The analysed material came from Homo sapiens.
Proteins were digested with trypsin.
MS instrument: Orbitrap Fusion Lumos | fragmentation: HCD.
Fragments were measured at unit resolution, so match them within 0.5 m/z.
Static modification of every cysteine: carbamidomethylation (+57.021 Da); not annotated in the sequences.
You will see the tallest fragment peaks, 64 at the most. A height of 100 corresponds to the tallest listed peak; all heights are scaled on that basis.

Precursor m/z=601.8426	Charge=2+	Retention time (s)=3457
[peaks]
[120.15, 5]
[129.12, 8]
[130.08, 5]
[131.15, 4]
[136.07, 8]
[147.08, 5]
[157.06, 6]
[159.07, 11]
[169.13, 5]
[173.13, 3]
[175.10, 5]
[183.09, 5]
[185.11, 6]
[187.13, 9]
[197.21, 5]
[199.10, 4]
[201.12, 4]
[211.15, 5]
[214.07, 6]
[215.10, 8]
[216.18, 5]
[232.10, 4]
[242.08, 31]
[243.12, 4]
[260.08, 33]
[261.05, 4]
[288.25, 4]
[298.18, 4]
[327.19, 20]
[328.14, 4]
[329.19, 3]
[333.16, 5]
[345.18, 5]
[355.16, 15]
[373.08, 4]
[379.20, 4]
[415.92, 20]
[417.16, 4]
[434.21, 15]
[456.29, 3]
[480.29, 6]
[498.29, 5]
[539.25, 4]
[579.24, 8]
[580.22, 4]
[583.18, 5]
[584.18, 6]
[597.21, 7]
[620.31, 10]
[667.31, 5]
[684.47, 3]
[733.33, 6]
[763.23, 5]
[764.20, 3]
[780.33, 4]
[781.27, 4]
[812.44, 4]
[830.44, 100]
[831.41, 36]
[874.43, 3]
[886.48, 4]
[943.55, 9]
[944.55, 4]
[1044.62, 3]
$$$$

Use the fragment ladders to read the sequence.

The precursor at m/z 601.8426, charge 2+, has a neutral mass of 1201.671 Da.

y ladder as read from the C-terminus, with water plus a proton (19.018) as the base:
y1 147.08: +128.06 = K/Q
y2 333.16: +186.08 = W
y3 434.21: +101.05 = T
y 620.31: +186.10 = possibly W, or A + D, or E + G, or S + V (order not shown)
y 733.33: +113.02 = L/I
y 830.44: +97.11 = P
y 943.55: +113.11 = L/I
y 1044.62: +101.07 = T
What remains between the final y ion and the whole peptide (MH+)? 158.06 = possibly A + S, or G + T (order not shown)

From these steps alone: (158.06 Da)TLPL(186.10 Da)TW(K/Q). I and L are not distinguished.

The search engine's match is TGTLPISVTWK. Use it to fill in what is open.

158.06: TG, 158.069 by calculation
186.10: SV, 186.100 by calculation
The whole peptide comes to 1201.671 Da, against 1201.671 measured.

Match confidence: confident, 99%
Ions assigned: 830.44 y(7), 831.41 y(7) isotope, 260.08 b(3), 242.08 b(3)-H2O, 415.92 y(7)++, 434.21 y(3), 355.16 b(4)-H2O, 620.31 y(5), 943.55 y(8), 129.12 y(1)-H2O, 733.33 y(6), 345.18 a(4), 147.08 y(1), 333.16 y(2), 944.55 y(8) isotope, 812.44 y(7)-H2O, 232.10 a(3), 1044.62 y(9)